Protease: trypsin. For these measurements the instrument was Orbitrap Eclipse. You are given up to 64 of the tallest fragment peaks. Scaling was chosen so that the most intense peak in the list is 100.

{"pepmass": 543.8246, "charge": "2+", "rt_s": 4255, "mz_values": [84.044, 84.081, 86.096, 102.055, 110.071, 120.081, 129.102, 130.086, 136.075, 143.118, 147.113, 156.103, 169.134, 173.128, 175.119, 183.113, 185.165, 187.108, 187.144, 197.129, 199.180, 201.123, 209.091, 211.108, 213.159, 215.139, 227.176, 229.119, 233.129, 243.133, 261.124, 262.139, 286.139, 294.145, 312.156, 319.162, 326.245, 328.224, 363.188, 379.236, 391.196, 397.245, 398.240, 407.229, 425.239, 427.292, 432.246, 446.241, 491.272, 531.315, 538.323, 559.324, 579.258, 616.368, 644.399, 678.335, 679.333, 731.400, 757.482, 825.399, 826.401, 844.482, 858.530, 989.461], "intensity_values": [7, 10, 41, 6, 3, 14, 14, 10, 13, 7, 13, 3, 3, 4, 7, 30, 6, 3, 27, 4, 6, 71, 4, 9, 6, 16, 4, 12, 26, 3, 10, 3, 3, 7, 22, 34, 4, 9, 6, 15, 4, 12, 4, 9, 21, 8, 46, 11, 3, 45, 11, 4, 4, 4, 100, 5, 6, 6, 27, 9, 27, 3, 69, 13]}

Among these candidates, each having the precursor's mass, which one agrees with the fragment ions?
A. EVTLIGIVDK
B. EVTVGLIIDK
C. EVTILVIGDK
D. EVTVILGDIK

C (EVTILVIGDK).

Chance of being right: 99%
Labelled peaks: 147.113 y1, 262.139 y2, 319.162 y3, 432.246 y4, 531.315 y5, 644.399 y6, 757.482 y7, 858.530 y8, 229.119 b2, 129.102 y1-18, 130.086 y1-17, 211.108 b2-18, 312.156 b3-18, 425.239 b4-18, 538.323 b5-18, 102.055 a1, 201.123 a2, 185.165 int(LV-28), 187.144 int(TI-28), 197.129 int(TI-18), 199.180 int(IL-28), 213.159 int(LV), 215.139 int(TI), 227.176 int(IL), 286.139 int(IGD), 326.245 int(ILV), 328.224 int(TIL), 427.292 int(VTIL), 84.044 imm. E-18, 84.081 imm. K-17, 86.096 imm. L/I